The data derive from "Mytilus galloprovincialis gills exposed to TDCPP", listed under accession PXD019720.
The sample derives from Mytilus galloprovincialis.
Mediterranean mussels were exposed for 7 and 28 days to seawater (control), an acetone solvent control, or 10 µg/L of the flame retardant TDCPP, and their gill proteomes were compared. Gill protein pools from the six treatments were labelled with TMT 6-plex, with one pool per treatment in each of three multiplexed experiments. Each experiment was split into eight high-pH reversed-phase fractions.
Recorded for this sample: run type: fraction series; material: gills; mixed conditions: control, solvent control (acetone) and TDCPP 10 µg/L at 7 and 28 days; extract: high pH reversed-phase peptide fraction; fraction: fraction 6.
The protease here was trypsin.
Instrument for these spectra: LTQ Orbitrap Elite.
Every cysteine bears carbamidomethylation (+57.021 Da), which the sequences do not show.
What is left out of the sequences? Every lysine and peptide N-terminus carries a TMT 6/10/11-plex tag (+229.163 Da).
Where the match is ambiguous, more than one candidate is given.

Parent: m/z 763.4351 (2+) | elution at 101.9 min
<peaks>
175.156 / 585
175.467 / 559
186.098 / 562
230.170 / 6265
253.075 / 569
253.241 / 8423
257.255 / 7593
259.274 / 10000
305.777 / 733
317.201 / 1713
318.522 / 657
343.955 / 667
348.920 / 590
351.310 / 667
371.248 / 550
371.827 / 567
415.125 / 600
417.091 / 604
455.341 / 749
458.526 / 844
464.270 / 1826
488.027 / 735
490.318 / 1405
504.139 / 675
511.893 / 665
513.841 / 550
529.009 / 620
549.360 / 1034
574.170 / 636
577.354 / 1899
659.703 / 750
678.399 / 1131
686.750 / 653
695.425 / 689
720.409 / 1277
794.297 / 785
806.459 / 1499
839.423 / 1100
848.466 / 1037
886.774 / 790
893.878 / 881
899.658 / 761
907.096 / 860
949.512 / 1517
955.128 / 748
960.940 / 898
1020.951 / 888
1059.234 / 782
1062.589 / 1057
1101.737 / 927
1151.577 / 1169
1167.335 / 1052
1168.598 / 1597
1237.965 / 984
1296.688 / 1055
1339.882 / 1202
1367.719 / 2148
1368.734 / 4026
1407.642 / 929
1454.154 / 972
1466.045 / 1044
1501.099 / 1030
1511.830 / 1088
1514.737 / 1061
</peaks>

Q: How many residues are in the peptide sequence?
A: It has 9 residues.

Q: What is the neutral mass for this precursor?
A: 1524.856 Da = 2 × (m/z − 1.00728).

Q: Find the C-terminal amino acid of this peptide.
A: Lysine, symbol K.

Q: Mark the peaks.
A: cleaved tag at 230.17, b3+ at 577.35, b2+ at 464.27, b1+ at 317.20, y6+ at 949.51, b5+ at 806.46, y2+ at 490.32, y4+ at 720.41, b4+ at 678.40, y7+ at 1062.59, y5+ at 848.47, a3+ at 549.36

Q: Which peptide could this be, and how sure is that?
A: SFLTQTENK 99%

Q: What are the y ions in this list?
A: y2, y4, y5, y6 and y7.

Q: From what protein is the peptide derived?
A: Heparan sulfate proteoglycan 2 (Perlecan) (MGAL_10B066868, A0A8B6E7A6), residues 1535 to 1543.

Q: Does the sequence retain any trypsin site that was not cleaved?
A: None were missed.

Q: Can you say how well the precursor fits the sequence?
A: A theoretical m/z of 763.4350 puts the error at +0.2 ppm.